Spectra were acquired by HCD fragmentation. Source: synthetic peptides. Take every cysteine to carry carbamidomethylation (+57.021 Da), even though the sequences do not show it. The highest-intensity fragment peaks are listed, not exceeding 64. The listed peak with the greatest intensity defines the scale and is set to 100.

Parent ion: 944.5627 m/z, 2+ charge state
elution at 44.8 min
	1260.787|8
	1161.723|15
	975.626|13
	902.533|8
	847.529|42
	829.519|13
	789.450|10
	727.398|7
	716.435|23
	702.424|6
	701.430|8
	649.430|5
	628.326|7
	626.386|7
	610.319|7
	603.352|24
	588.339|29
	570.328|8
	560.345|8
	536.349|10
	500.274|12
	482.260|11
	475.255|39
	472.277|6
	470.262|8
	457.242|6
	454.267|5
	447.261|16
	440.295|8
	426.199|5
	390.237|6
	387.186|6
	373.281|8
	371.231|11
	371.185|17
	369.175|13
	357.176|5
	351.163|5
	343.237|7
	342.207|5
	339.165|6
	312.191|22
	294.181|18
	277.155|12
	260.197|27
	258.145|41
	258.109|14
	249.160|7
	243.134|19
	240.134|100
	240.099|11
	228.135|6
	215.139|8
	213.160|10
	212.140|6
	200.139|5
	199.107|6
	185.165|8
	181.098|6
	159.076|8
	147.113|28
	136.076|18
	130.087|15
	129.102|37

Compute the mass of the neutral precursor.
1887.111 Da; that is (m/z − 1.00728) times 2.

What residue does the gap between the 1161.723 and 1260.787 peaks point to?
The gap is 99.064, which matches valine (V), residue mass 99.068.

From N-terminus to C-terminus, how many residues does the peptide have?
Residue count: 17.

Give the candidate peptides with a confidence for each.
GTVLEQVSVKPTLYIIK
Conf.: near certain

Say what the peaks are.
y1-H2O = 129.102; y1-NH3 = 130.087; Y immonium = 136.076; y1 = 147.113; b2 = 159.076; internal PT-H2O = 181.098; internal VL-CO = 185.165; internal PT = 199.107; internal QV-CO = 200.139; internal VL = 213.160; internal TL = 215.139; internal QV = 228.135; internal EQ-H2O = 240.099; b3-H2O = 240.134; internal LE = 243.134; internal LY-CO = 249.160; internal EQ = 258.109; b3 = 258.145; y2 = 260.197; internal LY = 277.155; internal PTL-H2O = 294.181; internal PTL = 312.191; internal EQV-H2O = 339.165; a4 = 343.237; internal EQV = 357.176; b4 = 371.231; y3 = 373.281; internal LYI = 390.237; internal VLEQ = 470.262; a5 = 472.277; internal PTLY = 475.255; b5-H2O = 482.260; b5 = 500.274; y4 = 536.349; internal PTLYI = 588.339; b6-H2O = 610.319; b6 = 628.326; y5 = 649.430; b7 = 727.398; y7-H2O = 829.519; y7 = 847.529; y8 = 975.626; y10 = 1161.723; y11 = 1260.787

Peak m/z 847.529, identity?
The signal at m/z 847.529 is annotated y7: the last 7 residues (PTLYIIK), charge 1+.

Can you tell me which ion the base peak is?
m/z 240.134 = b3-H2O; the first 3 residues (GTV), charge 1+ after loss of water.